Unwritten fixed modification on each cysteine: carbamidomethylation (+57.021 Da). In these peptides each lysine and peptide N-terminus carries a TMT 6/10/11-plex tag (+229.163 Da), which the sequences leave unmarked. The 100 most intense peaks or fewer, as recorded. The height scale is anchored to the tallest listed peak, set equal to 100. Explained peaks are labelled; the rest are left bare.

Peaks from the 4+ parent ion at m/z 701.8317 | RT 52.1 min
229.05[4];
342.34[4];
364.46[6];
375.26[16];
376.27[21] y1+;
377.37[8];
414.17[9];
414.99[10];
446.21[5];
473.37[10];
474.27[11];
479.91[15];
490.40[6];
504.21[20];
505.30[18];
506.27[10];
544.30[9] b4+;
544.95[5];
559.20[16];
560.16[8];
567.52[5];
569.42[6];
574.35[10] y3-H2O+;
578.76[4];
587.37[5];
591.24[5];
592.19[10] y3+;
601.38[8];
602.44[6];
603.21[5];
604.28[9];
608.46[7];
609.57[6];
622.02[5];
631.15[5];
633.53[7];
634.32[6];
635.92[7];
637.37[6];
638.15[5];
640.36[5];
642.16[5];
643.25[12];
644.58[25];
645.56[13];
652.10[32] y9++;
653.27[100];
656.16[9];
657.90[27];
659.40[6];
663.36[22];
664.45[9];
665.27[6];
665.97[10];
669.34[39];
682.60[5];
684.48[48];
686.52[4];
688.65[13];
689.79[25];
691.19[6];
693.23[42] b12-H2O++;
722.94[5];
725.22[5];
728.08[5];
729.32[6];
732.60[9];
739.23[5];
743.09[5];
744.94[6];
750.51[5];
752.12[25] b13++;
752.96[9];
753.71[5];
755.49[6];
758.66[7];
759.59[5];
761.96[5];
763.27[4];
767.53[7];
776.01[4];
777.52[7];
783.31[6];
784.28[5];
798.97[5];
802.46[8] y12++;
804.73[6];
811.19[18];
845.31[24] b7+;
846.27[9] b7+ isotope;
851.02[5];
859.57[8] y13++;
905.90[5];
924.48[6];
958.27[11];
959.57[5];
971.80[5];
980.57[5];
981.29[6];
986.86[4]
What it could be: {"AAGDTTVIENSDVSPETES[+79.9663]SEK": "about even, 50%", "AAGDTTVIENSDVSPETESS[+79.9663]EK": "less likely, 25%", "AAGDTTVIENSDVSPET[+79.9663]ESSEK": "less likely, 15%", "AAGDTTVIENSDVS[+79.9663]PETESSEK": "less likely, 5%"}
Localization is not certain.
Protein: Kinectin (KTN1, Q86UP2); Position in protein: 1300-1321; Taxon: Homo sapiens; Measured neutral mass: 2803.298 Da

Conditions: Sample: Homo sapiens. Recorded for this sample: strain: HEK293T; material: cells; extract: phosphopeptide enrichment (Fe-NTA); fraction: 2. Proteins were proteolysed with trypsin. MS2 spectra: CID, acquired on Orbitrap Fusion Lumos. Fragment tolerance: 0.5 m/z.